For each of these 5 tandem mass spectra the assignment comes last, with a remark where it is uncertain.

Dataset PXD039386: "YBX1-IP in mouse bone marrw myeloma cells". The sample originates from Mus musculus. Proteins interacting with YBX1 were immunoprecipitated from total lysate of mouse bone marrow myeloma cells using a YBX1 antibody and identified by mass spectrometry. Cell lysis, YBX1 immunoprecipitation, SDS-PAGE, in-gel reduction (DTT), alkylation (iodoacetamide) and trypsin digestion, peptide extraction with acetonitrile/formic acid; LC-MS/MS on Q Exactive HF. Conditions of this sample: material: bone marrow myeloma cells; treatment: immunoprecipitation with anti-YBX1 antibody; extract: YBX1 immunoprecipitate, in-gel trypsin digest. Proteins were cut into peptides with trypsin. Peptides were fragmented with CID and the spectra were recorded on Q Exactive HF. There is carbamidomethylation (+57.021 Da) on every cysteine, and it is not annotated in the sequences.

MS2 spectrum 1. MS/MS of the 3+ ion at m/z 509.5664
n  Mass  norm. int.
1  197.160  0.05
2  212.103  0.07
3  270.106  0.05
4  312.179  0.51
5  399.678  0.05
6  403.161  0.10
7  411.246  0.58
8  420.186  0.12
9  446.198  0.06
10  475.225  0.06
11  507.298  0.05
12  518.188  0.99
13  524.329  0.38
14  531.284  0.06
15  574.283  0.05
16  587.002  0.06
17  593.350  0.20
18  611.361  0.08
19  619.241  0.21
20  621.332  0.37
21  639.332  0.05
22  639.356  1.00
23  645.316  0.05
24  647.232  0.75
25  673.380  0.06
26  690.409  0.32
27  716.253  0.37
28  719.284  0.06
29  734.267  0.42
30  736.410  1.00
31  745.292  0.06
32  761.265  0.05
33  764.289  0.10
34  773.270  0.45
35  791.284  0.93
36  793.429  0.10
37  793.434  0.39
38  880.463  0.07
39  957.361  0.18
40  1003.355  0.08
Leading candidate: EEWDSSGFTQNVK 70%
Identified fragments: a5+ (619.241) | b5+ (647.232) | b6-H2O+ (716.253) | b6+ (734.267) | y6+ (736.410) | b7-H2O+ (773.270) | b7+ (791.284) | y7+ (793.429) | y8+ (880.463)

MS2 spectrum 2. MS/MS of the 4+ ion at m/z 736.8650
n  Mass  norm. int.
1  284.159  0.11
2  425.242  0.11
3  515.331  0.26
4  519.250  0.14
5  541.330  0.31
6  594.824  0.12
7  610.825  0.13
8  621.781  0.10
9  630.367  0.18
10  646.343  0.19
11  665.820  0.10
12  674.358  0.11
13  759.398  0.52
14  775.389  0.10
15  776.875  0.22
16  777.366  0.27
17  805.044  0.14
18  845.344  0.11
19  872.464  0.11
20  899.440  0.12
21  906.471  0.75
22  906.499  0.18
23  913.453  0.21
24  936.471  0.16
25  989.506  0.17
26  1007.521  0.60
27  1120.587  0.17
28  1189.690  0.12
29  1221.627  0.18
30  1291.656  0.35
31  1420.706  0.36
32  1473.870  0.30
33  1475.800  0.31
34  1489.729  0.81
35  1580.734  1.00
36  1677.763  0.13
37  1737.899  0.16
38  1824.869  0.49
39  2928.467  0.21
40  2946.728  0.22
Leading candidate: RHLAEFTHVEAECPFLTFEDLLNR 90%
Monoisotopic mass: 2943.4338 Da; Share of listed intensity explained: 51%; Cleavages seen: 10 of 23; Protein's organism: Mus musculus
Identified fragments: y4+ (515.331) | y5+ (630.367) | b11++ (646.343) | y11-NH3++ (674.358) | y6+ (759.398) | y7+ (906.471) | y8-H2O+ (989.506) | y8+ (1007.521) | y9+ (1120.587) | b11+ (1291.656) | b12+ (1420.706) | b13+ (1580.734) | b14+ (1677.763) | b15+ (1824.869)

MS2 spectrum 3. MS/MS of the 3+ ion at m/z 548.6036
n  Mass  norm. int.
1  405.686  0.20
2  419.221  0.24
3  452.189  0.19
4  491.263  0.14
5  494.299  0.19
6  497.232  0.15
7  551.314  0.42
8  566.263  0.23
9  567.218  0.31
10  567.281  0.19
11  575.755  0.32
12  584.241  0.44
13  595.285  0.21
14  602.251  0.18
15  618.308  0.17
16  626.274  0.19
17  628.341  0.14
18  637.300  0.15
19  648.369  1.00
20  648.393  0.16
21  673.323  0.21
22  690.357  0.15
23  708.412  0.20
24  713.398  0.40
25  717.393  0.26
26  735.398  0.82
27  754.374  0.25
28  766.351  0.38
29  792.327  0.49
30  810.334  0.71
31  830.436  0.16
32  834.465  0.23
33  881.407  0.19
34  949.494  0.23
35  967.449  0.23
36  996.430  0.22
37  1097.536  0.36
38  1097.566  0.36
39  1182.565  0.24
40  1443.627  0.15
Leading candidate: HAGEGDKDVSPGISFK 99%
Monoisotopic mass: 1642.7951 Da; Share of listed intensity explained: 47%; Cleavages seen: 8 of 15; Protein's organism: Mus musculus
Identified fragments: b5+ (452.189) | y4+ (494.299) | y5+ (551.314) | b6+ (567.218) | b12++ (575.755) | y6+ (648.369) | y7-H2O+ (717.393) | y7+ (735.398) | b8-H2O+ (792.327) | b8+ (810.334) | y8+ (834.465) | y9+ (949.494) | b10+ (996.430)

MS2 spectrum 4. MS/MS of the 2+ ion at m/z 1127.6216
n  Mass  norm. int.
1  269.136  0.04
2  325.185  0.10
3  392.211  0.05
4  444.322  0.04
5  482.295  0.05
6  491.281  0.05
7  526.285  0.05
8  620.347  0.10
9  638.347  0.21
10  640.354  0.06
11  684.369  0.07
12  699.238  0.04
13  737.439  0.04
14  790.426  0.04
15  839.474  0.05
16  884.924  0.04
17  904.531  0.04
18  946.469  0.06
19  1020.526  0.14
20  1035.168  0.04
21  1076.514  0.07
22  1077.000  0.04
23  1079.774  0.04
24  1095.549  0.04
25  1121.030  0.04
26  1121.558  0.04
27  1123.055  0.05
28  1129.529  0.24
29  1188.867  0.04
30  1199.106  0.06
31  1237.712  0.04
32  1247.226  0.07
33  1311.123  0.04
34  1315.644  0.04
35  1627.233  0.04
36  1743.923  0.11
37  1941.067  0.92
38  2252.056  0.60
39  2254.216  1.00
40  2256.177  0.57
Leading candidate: EAIPVQPILSSVPTTETSTGVK 60%; else RLQIEESSKPVRLSQQLDK 5%
More than one sequence is compatible with the scan.
Identified fragments for the first candidate: int. PVQ (325.185) | y5+ (491.281) | b6-H2O+ (620.347) | b6+ (638.347) | y10+ (1020.526) | y19+ (1941.067) | parent+ (2254.216)

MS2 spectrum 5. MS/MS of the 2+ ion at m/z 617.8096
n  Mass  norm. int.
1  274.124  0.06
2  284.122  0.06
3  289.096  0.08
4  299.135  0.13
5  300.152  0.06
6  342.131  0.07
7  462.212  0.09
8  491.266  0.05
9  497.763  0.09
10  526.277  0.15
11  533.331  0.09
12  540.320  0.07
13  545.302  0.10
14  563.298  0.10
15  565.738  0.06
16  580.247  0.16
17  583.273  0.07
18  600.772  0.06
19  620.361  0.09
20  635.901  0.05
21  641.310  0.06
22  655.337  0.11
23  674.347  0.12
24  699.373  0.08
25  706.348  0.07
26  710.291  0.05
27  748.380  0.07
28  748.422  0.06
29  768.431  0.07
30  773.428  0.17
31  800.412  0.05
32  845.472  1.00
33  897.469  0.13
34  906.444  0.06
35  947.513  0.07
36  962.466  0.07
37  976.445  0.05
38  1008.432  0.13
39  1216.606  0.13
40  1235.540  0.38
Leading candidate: AGCTPQSSSLVK 90%
Monoisotopic mass: 1233.6023 Da; Share of listed intensity explained: 28%; Cleavages seen: 5 of 11; Protein's organism: Mus musculus
Identified fragments: b3+ (289.096) | y5+ (533.331) | y6+ (620.361) | y7+ (748.422) | y8+ (845.472)